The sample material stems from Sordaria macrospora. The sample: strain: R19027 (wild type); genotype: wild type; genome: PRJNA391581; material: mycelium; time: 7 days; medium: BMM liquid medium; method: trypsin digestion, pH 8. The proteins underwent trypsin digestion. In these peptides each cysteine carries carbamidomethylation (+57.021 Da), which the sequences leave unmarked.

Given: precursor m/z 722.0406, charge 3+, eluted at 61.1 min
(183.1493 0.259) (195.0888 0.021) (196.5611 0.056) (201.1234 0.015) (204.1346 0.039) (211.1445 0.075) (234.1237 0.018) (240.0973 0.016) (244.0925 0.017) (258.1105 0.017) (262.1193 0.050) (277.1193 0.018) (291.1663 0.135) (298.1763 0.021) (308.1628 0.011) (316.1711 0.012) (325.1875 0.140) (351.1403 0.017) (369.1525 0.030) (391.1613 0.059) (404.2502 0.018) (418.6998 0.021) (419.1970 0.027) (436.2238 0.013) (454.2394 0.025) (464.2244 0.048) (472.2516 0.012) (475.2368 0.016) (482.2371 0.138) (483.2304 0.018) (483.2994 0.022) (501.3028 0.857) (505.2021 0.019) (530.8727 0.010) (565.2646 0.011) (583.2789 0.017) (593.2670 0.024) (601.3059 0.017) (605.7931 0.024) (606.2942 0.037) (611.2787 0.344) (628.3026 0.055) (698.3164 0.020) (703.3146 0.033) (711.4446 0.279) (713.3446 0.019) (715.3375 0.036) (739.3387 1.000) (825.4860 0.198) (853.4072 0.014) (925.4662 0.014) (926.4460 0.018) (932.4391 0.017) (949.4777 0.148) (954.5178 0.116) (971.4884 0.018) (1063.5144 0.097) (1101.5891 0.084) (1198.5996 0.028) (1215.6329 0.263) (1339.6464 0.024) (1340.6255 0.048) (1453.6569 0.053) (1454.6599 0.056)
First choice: HGSSIEQPINFENPIPLSGK
Match confidence: very high, 99%
PTMs: none; Error: +1.8 ppm; Intensity explained: 91%; Bond coverage: 15 of 19; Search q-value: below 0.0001; Organism: Sordaria macrospora; Stretches of unproven order: H1-G2, P14-I15, G19-K20
Peak annotations: 183.15 is PI-CO internal | 195.09 is b2+ | 201.12 is SI internal | 204.13 is y2+ | 211.14 is PI internal | 234.12 is NF-CO internal | 240.10 is EQ-H2O internal | 244.09 is EN internal | 258.11 is EQ internal | 262.12 is NF internal | 277.12 is FE internal | 291.17 is y3+ | 298.18 is PLS internal | 325.19 is PIN internal | 351.14 is b4-H2O+ | 369.15 is b4+ | 391.16 is NFE internal | 404.25 is y4+ | 418.70 is b8++ | 454.24 is a5+ | 464.22 is b5-H2O+ | 475.24 is b9++ | 482.24 is b5+ | 483.30 is y5-H2O+ | 501.30 is y5+ | 505.20 is NFEN internal | 593.27 is b6-H2O+ | 605.79 is b11++ | 611.28 is b6+ | 711.44 is y7+ | 715.34 is PINFEN internal | 739.34 is b7+ | 825.49 is y8+ | 932.44 is b9-NH3+ | 949.48 is b9+ | 954.52 is y9+ | 1063.51 is b10+ | 1101.59 is y10+ | 1198.60 is y11-NH3+ | 1215.63 is y11+ | 1339.65 is b12+ | 1453.66 is b13+ | 1454.66 is b13+ 13C